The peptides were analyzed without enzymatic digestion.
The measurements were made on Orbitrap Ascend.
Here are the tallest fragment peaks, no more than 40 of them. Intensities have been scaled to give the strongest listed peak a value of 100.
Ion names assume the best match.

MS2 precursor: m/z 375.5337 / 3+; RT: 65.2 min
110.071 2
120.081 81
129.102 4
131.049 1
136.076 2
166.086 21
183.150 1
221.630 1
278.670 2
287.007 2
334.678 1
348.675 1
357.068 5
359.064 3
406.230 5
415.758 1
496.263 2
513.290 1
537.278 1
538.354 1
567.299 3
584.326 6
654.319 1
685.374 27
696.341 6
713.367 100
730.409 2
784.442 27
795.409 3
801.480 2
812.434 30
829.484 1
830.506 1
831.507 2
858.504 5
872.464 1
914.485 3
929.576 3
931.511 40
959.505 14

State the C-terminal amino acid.
Residue: phenylalanine (F).

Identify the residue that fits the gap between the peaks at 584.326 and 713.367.
The residue matching the gap of 129.041 is glutamate (E), residue mass 129.043.

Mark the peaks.
y1 +F	166.09
b3^2 +RER	221.63
b4 +A	513.29
b5 +A	584.33
b6 +E	713.37
b7 +V	812.43
b8 +F	959.51
b4-17	496.26
b5-17	567.30
b6-17	696.34
b6-17^2	348.68
b7-17	795.41
a6	685.37
a7	784.44
a8	931.51
immonium F	120.08

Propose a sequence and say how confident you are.
RERAAEVFF
P(correct): 99%
Competing matches: none

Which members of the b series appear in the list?
b3, b4, b5, b6, b7 and b8.

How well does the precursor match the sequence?
Taking 375.5331 as the calculated m/z, the error equals +1.6 ppm.

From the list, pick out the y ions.
y1.

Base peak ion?
Peak m/z 713.367 -> b6: the first 6 residues (RERAAE), charge 1+.